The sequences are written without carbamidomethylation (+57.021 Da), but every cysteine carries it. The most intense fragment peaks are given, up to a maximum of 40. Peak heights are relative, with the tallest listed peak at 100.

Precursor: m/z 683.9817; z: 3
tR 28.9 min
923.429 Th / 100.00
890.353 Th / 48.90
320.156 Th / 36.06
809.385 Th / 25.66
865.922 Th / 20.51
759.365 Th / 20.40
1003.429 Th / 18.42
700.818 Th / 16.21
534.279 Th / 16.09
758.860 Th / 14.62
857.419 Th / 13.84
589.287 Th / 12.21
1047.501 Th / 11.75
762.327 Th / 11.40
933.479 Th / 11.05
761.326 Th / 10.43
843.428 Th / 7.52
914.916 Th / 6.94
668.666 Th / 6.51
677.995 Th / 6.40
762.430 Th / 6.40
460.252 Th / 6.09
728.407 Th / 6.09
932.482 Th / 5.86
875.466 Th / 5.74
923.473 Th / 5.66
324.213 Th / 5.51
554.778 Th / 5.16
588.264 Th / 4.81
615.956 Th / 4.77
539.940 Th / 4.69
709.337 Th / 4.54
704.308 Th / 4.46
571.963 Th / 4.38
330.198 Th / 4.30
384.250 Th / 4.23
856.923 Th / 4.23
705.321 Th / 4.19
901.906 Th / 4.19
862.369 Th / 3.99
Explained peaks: y(4) = 534.279, y(7) = 875.466, y(8) = 932.482, y(9) = 1047.501, b(5) = 589.287, b(6) = 704.308, b(7) = 761.326, b(8) = 890.353, b(9) = 1003.429, b(11)++ = 588.264, b(13)++ = 709.337, b(14)++ = 758.860, b(15)++ = 809.385, b(16)++ = 865.922, b(17)++ = 923.429, y(7)-H2O = 857.419, b(13)-NH3++ = 700.818, b(16)-H2O++ = 856.923, b(17)-NH3++ = 914.916, a(8) = 862.369, prec-H2O+++ = 677.995, b(14)++ isotope = 759.365
Rank 1: KEAMEDGEIDGNKVTLDW
Confidence in the match: very high
Formula: C87H136N22O33S
Mass error: -6.2 ppm
Share of listed intensity explained: 73%
Cleavages seen: 12 of 17
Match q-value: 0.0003
Protein: Nucleolin (NCL, P19338)
Position in protein: 627-644
Measured neutral mass: 2048.923 Da
Residues whose order the peaks leave open: K1-E5, N12-K13

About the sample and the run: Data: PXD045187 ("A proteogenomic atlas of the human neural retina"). Source organism: Homo sapiens. Sample conditions: material: neural retina; clinical group: healthy (no visual impairment). Proteins were subjected to digestion with chymotrypsin. Source instrument: timsTOF Pro 2.